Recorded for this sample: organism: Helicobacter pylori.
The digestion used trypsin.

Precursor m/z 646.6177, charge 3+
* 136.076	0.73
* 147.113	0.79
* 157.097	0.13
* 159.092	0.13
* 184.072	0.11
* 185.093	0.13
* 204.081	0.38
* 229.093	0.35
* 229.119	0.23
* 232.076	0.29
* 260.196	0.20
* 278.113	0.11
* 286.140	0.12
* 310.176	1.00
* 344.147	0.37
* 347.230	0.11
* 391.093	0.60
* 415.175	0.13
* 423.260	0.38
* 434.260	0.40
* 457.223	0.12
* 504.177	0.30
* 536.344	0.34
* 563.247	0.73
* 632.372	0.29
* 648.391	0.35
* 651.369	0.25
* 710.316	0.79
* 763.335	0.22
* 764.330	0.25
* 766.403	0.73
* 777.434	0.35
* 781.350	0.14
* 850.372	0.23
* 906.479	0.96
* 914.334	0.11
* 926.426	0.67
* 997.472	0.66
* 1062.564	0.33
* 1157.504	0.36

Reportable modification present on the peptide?
Affirmative: carbamidomethylation on C8 and carbamidomethylation on C10.

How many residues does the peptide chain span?
A total of 16 residues.

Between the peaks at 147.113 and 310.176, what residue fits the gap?
Gap: 163.063 | Match: tyrosine (Y) | Residue mass: 163.063

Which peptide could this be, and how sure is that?
SPTYNFAC[+57.0215]AC[+57.0215]DDLLYK
Est. probability: 0.99

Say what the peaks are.
y1 = 147.113, y2 = 310.176, y3 = 423.260, y4 = 536.344, y5 = 651.369, y6 = 766.403, y7 = 926.426, y8 = 997.472, y9 = 1157.504, b2 = 185.093, b3 = 286.140, b5 = 563.247, b6 = 710.316, b7 = 781.350, b7-H2O = 763.335, b7-NH3 = 764.330, a2 = 157.097, internal AC[+57.0215]-CO = 204.081, internal DL = 229.119, internal AC[+57.0215] = 232.076, internal YN = 278.113, internal DDL = 344.147, internal C[+57.0215]DD = 391.093, internal DDLL = 457.223, internal C[+57.0215]DDL = 504.177, imm(Y) = 136.076

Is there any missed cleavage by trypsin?
The peptide contains none.